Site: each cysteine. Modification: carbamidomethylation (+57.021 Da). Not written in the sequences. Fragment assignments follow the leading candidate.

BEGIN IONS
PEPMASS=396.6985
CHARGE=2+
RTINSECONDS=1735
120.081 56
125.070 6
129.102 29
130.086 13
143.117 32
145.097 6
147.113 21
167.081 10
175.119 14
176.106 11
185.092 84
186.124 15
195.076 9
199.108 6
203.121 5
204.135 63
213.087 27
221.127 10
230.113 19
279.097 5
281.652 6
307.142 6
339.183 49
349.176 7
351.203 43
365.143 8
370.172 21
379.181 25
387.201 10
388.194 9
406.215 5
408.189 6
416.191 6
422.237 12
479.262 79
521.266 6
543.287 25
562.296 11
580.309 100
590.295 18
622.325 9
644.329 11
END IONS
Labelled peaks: 580.31 (y6+), 185.09 (a2+), 479.26 (y5+), 204.14 (y2+), 120.08 (F immonium), 339.18 (y7++), 351.20 (y3+), 129.10 (y1-H2O+), 213.09 (b2+), 147.11 (y1+), 230.11 (TGA internal), 186.12 (y2-H2O+), 130.09 (y1-NH3+), 422.24 (y4+), 562.30 (y6-H2O+), 195.08 (b2-H2O+), 199.11 (PT internal), 281.65 (y6-H2O++)
Rank 1: DPTGAFGK
Reliability: 99%
Other possibilities: nothing close
Modifications: none
Calculated mass: 791.3814 Da
Mass error: +1.4 ppm
Cleavages seen: 7 of 7

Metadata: Species sampled: Homo sapiens. Recorded for this sample: material: L-PRF conditioned medium; extract: conditioned medium, 3 kDa ultrafiltration. Protein digestion was performed with trypsin. Which instrument and fragmentation? LTQ Orbitrap Elite and HCD.